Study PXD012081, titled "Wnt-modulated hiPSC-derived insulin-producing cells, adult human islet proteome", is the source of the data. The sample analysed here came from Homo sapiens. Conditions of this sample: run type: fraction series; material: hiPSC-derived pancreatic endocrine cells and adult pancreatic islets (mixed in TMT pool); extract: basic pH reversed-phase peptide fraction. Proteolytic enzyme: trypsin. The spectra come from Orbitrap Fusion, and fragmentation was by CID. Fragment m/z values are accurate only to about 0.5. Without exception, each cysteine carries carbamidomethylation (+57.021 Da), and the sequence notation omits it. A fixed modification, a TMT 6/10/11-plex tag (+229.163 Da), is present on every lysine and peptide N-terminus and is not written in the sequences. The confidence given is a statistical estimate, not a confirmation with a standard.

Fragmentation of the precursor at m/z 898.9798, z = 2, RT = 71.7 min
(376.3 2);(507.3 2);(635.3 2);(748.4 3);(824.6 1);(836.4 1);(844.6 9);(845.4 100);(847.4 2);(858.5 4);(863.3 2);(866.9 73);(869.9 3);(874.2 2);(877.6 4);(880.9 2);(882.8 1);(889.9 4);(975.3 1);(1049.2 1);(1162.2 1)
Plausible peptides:
* EMGQM(+15.99)QVLQMK 0.55
* EM(+15.99)GQMQVLQMK 0.35
Same sequence; the site is what is uncertain.
Source protein: DNA repair protein RAD50 (RAD50, Q92878)
Assignments under the best match: 889.9 p-H2O(2+) | 748.4 y4 | 847.4 y5 | 635.3 y3